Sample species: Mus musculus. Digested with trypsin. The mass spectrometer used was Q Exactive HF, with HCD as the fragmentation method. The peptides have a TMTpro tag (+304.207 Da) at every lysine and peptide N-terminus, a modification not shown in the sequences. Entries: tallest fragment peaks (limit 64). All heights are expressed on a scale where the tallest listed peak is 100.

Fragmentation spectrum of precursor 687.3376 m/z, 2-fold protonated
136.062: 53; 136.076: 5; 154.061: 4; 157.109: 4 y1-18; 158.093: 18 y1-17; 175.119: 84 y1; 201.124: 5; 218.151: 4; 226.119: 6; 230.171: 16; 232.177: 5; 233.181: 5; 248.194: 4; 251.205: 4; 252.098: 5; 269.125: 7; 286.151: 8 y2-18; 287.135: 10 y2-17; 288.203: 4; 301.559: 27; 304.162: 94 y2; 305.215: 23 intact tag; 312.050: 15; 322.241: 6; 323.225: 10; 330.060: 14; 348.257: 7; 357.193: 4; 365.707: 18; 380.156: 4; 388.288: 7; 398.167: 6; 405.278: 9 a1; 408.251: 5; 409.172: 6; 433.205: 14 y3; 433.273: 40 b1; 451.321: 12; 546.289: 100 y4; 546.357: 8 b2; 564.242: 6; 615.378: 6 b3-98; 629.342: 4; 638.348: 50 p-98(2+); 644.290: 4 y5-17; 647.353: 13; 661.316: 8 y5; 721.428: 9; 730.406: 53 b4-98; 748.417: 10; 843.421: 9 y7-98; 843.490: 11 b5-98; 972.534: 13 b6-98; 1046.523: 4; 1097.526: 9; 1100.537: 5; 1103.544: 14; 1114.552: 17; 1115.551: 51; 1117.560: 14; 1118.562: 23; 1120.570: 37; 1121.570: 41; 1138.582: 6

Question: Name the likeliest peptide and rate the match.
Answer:
  QLS[Phospho]DIEER (prob. 99%)

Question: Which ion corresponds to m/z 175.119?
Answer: The annotation at m/z 175.119 is y1, which stands for the last residue (R), charge 1+.

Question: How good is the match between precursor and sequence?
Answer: The calculated value is m/z 687.3353, and the resulting error is +3.4 ppm.

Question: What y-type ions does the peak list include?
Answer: y1, y2, y3, y4 and y5.